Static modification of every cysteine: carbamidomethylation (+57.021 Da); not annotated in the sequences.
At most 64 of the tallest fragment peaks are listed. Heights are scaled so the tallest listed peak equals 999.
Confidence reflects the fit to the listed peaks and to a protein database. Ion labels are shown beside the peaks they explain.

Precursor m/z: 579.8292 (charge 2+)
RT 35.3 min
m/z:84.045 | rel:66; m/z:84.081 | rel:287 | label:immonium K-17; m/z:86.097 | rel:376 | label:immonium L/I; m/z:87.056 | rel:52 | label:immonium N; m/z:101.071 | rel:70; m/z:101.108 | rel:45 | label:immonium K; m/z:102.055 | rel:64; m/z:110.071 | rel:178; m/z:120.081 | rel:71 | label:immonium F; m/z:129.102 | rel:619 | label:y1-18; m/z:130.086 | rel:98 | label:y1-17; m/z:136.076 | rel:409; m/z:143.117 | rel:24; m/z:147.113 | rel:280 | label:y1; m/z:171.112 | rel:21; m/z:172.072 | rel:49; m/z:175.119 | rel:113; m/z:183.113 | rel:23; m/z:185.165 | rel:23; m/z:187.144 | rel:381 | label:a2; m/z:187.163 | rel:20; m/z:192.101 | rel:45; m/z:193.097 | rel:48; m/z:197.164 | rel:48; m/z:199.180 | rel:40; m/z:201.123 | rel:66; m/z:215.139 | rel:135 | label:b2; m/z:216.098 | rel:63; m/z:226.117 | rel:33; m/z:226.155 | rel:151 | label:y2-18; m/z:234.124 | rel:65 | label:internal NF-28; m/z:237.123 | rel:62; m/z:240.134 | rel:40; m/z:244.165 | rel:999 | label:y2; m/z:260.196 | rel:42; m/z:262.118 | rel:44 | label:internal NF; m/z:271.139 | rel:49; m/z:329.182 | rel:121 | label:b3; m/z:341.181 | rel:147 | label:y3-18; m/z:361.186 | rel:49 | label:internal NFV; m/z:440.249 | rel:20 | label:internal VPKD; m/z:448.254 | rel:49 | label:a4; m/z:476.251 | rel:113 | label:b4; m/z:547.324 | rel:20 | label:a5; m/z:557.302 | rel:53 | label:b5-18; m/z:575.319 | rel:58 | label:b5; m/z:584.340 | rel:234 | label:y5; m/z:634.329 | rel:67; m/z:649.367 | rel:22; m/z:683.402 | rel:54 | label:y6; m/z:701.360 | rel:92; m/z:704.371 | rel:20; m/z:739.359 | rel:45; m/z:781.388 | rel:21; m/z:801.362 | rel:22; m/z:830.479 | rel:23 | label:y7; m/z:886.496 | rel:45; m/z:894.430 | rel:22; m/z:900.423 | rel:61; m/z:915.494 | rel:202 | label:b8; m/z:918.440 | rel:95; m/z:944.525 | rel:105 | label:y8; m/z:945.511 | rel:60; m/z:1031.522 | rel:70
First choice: TLNFVPKDPK
Conf.: 99%
Close rivals: none close
Mods: none | Chemical formula: C54H87N13O15 | Calculated mass: 1157.6445 Da | Precursor mass error: -0.5 ppm | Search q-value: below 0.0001 | Protein match: Glutamine synthetase (A0A7M7T9S9) | Protein positions: 90-99 | Organism: Nasonia vitripennis | Measured neutral mass: 1157.644 Da | Order not fixed by the main ion series: T1-L2, P6-D8

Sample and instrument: Origin (species): Nasonia vitripennis. The peptides come from proteins digested with trypsin. Instrument of acquisition: Q Exactive HF.